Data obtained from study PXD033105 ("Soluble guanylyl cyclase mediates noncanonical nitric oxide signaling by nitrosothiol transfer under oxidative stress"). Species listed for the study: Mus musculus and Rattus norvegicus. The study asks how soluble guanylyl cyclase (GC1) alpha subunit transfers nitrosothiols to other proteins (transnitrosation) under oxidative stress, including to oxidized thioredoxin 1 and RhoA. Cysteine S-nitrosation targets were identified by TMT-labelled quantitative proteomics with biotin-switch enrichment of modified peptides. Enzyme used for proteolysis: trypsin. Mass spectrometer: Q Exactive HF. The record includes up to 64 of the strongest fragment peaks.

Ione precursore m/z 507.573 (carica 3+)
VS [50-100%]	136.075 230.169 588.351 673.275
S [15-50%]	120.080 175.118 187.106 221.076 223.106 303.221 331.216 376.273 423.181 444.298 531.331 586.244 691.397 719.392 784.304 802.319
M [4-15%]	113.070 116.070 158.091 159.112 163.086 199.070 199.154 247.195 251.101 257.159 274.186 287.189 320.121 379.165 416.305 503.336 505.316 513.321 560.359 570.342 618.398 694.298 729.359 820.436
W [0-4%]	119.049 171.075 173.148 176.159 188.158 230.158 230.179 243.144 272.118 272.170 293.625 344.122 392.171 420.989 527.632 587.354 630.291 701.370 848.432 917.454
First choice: (tmt)-TLSGMESYC(mmts)VR, 0.99
Molecular formula: C60[13C]4H106N15[15N]O20S3; Share of listed intensity explained: 74%; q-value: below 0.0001; Neutral mass: 1519.697 Da; Stretches of unproven order: none
Fragment assignments: imm(Y) 136.075, y1-NH3 158.091, y1 175.118, SY-CO internal 223.106, whole tag 230.169, SY internal 251.101, y2-NH3 257.159, y2 274.186, y4^2+ 293.625, a1 303.221, b1 331.216, a2 416.305, y3 423.181, b2 444.298, a3 503.336, b3-H2O 513.321, b3 531.331, a4 560.359, b4-H2O 570.342, y4 586.244, b4 588.351, y5 673.275, a5 691.397, b5 719.392, y6-H2O 784.304, y6 802.319, a6 820.436, b6 848.432, b7-H2O 917.454